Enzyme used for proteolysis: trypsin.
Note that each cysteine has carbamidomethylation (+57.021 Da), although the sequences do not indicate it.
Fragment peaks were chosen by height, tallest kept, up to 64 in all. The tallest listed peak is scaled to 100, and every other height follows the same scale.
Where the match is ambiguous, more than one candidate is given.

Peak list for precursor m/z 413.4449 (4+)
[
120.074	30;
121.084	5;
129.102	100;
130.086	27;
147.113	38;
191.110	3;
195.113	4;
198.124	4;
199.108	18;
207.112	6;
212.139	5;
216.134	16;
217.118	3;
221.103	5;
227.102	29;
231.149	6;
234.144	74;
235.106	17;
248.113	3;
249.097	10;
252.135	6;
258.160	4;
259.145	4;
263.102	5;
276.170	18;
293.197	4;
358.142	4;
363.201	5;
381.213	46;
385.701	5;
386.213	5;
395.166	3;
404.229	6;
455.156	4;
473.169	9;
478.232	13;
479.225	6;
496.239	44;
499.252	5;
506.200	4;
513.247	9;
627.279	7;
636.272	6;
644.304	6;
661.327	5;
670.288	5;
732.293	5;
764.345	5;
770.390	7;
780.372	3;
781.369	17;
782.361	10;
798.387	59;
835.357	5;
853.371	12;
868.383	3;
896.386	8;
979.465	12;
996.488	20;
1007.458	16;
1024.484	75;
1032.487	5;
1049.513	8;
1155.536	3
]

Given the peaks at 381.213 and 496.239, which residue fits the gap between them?
Gap of 115.026 observed, consistent with residue mass 115.027 for aspartate (D).

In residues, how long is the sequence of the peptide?
It has 13 residues.

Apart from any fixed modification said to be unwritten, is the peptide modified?
No modification to report.

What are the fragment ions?
m/z 129.10: y1-H2O
m/z 1024.48: b8
m/z 234.14: y2
m/z 798.39: b6
m/z 381.21: y3
m/z 496.24: y4
m/z 147.11: y1
m/z 227.10: int. PE
m/z 130.09: y1-NH3
m/z 996.49: a8
m/z 276.17: b2
m/z 199.11: int. PE-CO
m/z 235.11: int. FS
m/z 781.37: b6-NH3
m/z 216.13: y2-H2O
m/z 1007.46: b8-NH3
m/z 478.23: y4-H2O
m/z 853.37: y7
m/z 473.17: int. PEMD
m/z 627.28: y5
m/z 770.39: a6
m/z 207.11: int. FS-CO
m/z 644.30: b5-NH3
m/z 404.23: b3
m/z 835.36: y7-H2O
m/z 263.10: int. DF
m/z 363.20: y3-H2O
m/z 661.33: b5
m/z 258.16: b2-H2O
m/z 259.15: b2-NH3
m/z 358.14: int. PEM
m/z 395.17: int. EQH
m/z 217.12: y2-NH3
m/z 780.37: b6-H2O
m/z 191.11: y3++

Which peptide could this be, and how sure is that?
1. KFQEQHPEMDFSK (0.99)

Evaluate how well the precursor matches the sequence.
With a calculated m/z of 413.4450, the error comes to -0.2 ppm.

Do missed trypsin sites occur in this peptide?
1, located after K1.

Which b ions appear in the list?
b2, b3, b5, b6 and b8.